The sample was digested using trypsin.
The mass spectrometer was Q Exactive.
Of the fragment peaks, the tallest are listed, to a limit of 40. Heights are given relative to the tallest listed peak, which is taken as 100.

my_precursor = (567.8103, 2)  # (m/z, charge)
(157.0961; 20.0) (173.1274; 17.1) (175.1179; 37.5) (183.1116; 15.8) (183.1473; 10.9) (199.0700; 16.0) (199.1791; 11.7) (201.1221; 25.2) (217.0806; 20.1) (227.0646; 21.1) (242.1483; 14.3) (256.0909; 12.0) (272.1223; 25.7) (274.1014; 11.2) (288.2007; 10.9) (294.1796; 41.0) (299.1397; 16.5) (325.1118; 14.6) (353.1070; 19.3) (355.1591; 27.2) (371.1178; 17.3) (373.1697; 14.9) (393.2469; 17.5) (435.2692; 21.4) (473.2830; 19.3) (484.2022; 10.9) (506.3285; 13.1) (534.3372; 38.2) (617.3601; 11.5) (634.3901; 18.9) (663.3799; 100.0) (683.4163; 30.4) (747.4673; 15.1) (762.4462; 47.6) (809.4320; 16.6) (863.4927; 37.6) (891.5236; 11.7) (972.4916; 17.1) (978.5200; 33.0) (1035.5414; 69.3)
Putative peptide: VGDTVEVFLR
Estimated probability: 0.99
Elemental formula: C51H83N13O16
Mass error: -1.8 ppm
Explained intensity: 63%
Cleavages seen: 9 of 9
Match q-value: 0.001
Stretches of unproven order: none
Identified fragments:
(157.0961; 20.0)[b2] (173.1274; 17.1)[internal-TV-CO] (175.1179; 37.5)[y1] (183.1116; 15.8)[internal-TV-H2O] (183.1473; 10.9)[n/a] (199.0700; 16.0)[internal-DT-H2O] (199.1791; 11.7)[n/a] (201.1221; 25.2)[internal-TV] (217.0806; 20.1)[internal-DT] (227.0646; 21.1)[n/a] (242.1483; 14.3)[n/a] (256.0909; 12.0)[internal-GDT-H2O] (272.1223; 25.7)[b3] (274.1014; 11.2)[internal-GDT] (288.2007; 10.9)[y2] (294.1796; 41.0)[n/a] (299.1397; 16.5)[n/a] (325.1118; 14.6)[n/a] (353.1070; 19.3)[n/a] (355.1591; 27.2)[b4-H2O] (371.1178; 17.3)[n/a] (373.1697; 14.9)[b4] (393.2469; 17.5)[n/a] (435.2692; 21.4)[y3] (473.2830; 19.3)[n/a] (484.2022; 10.9)[n/a] (506.3285; 13.1)[n/a] (534.3372; 38.2)[y4] (617.3601; 11.5)[n/a] (634.3901; 18.9)[n/a] (663.3799; 100.0)[y5] (683.4163; 30.4)[n/a] (747.4673; 15.1)[n/a] (762.4462; 47.6)[y6] (809.4320; 16.6)[n/a] (863.4927; 37.6)[y7] (891.5236; 11.7)[n/a] (972.4916; 17.1)[n/a] (978.5200; 33.0)[y8] (1035.5414; 69.3)[y9]